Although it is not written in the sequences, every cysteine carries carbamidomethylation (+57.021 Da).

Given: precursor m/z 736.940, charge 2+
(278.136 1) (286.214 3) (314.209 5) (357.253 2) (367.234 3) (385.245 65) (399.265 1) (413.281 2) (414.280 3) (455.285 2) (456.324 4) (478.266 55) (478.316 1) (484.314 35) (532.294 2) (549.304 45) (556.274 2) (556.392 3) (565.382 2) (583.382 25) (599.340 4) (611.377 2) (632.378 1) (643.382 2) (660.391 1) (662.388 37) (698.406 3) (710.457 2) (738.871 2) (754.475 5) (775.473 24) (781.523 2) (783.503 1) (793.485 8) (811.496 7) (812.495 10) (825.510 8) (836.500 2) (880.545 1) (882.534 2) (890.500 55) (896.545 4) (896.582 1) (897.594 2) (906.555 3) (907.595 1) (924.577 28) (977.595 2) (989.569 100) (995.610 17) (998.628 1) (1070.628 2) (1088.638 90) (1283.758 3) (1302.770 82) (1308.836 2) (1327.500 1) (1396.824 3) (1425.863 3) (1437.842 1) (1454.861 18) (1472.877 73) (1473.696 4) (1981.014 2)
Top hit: GIK[+86.0368]VVDLLAPYAK
P(correct): 90%
Explained intensity: 87% | Backbone bonds with an ion: 8 of 12 | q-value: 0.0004 | Source protein: ATP synthase F(1) complex catalytic subunit beta, mitochondrial (Atp5f1b, P56480) | Position in protein: 186-198 | Termini: one end was not made by the enzyme | Stretches of unproven order: G1-I2, P10-K13
Explained peaks: y9+ = 989.57 | y10+ = 1088.64 | y11+ = 1302.77 | precursor+ = 1472.88 | b3+ = 385.25 | y8+ = 890.50 | y4+ = 478.27 | y5+ = 549.30 | y6+ = 662.39 | b4+ = 484.31 | b8+ = 924.58 | b5+ = 583.38 | y7+ = 775.47 | b9+ = 995.61 | b7-H2O+ = 793.49 | b7+ = 811.50 | K[+86.0368]V internal = 314.21 | b6+ = 698.41 | b3-H2O+ = 367.23 | K[+86.0368]V-CO internal = 286.21 | b9-H2O+ = 977.60 | y10-H2O+ = 1070.63 | a3+ = 357.25 | a7+ = 783.50 | a8+ = 896.58

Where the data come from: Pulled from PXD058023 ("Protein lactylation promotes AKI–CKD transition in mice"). The sample derives from Mus musculus. Experimental condition: material: kidney. Digested with trypsin. The measurements were made on timsTOF Pro. Fragment m/z values are singly charged equivalents where a charge could be assigned, and as recorded otherwise.